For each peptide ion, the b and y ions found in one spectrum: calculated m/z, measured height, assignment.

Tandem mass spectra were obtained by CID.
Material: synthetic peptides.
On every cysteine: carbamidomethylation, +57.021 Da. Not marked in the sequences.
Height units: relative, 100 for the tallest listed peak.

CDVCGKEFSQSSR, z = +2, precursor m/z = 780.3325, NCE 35
276.06(10.0) b2,349.18(10.0) y3,375.13(38.0) b3,420.70(2.0) y7++,477.24(12.0) y4,484.74(6.0) y8++,
513.25(6.0) y9++,535.16(26.0) b4,542.22(6.0) b9++,564.27(46.0) y5,592.19(6.0) b5,593.27(22.0) y10++,
606.24(24.0) b10++,642.80(100.0) y11++,649.76(6.0) b11++,693.28(18.0) b12++,700.32(8.0) y12++,711.34(68.0) y6,
720.28(16.0) b6,840.38(76.0) y7,849.32(8.0) b7,968.48(20.0) y8,996.39(12.0) b8,1025.50(64.0) y9,
1185.53(36.0) y10,1211.48(10.0) b10,1284.60(6.0) y11,1298.51(4.0) b11,1385.55(8.0) b12

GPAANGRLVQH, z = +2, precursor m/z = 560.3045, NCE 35
226.12(1.8) b3,284.14(7.1) y2,297.16(8.9) b4,355.21(3.6) y6++,383.20(1.8) y3,411.20(3.6) b5,
412.23(8.9) y7++,447.75(39.3) y8++,468.22(5.4) b6,483.27(23.2) y9++,496.29(19.6) y4,531.79(21.4) y10++,
624.32(8.9) b7,709.41(30.3) y6,737.41(8.9) b8,823.45(25.0) y7,836.47(46.4) b9,894.49(5.4) y8,
964.53(100.0) b10,965.53(46.4) y9

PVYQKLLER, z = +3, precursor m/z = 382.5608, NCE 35
175.12(6.0) y1,197.13(15.0) b2,265.67(11.0) y4++,304.16(14.0) y2,308.68(3.0) b5++,329.72(4.0) y5++,
360.19(5.0) b3,365.22(12.0) b6++,393.75(2.0) y6++,417.25(44.0) y3,421.76(2.0) b7++,475.28(100.0) y7++,
486.28(1.0) b8++,488.25(7.0) b4,524.81(36.0) y8++,530.33(23.0) y4,616.35(8.0) b5,658.42(10.0) y5

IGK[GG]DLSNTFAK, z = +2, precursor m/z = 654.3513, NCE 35
218.15(5.0) y2,365.22(10.0) y3,413.25(48.0) b3,466.27(11.0) y4,472.25(1.0) b8++,528.28(24.0) b4,
545.78(1.0) b9++,569.30(78.0) y9++,580.31(19.0) y5,581.30(4.0) b10++,597.81(100.0) y10++,641.36(22.0) b5,
667.34(50.0) y6,728.39(9.0) b6,780.43(44.0) y7,842.44(5.0) b7,895.45(80.0) y8,943.48(7.0) b8,
1090.55(11.0) b9,1137.59(3.0) y9,1161.59(13.0) b10,1194.61(5.0) y10

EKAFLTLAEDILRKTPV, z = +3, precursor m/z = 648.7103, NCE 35
215.14(15.1) y2,222.64(8.2) y4++,258.14(1.4) b2,316.19(6.8) y3,329.18(4.1) b3,413.78(17.8) y7++,
471.29(6.8) y8++,476.25(1.4) b4,535.81(5.5) y9++,559.79(1.4) b10++,571.33(50.7) y10++,589.33(4.1) b5,
600.38(6.8) y5,616.33(2.7) b11++,627.87(21.9) y11++,672.87(2.7) b12++,678.40(63.0) y12++,713.47(4.1) y6,
734.94(57.5) y13++,750.92(2.7) b13++,808.47(83.5) y14++,814.97(5.5) b14++,826.55(5.5) y7,843.99(100.0) y15++,
865.50(19.2) b15++,914.02(5.5) b16++,941.58(2.7) y8,1070.62(1.4) y9,1141.66(4.1) y10,1254.74(1.4) y11

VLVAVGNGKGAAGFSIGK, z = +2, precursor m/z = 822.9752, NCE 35
312.23(16.0) b3,317.22(5.0) y3,383.27(29.0) b4,404.25(12.0) y4,468.27(3.0) y10++,482.33(26.0) b5,
483.79(8.0) b11++,519.31(2.0) b12++,539.36(6.0) b6,547.82(2.0) b13++,551.32(8.0) y5,582.31(8.0) y13++,
608.34(29.0) y6,621.35(2.0) b14++,631.85(21.0) y14++,653.40(6.0) b7,664.87(8.0) b15++,667.36(52.0) y15++,
679.38(21.0) y7,710.42(4.0) b8,716.90(46.0) y16++,721.41(5.0) b16++,749.92(7.0) b17++,750.41(11.0) y8,
773.44(7.0) y17++,807.44(58.0) y9,838.51(3.0) b9,895.54(4.0) b10,935.53(11.0) y10,966.57(14.0) b11,
992.55(25.0) y11,1037.61(11.0) b12,1094.63(5.0) b13,1106.60(26.0) y12,1163.62(100.0) y13,1241.70(7.0) b14,
1262.69(28.0) y14,1328.73(9.0) b15,1333.72(21.0) y15,1432.79(6.0) y16,1441.82(14.0) b16,1498.84(5.0) b17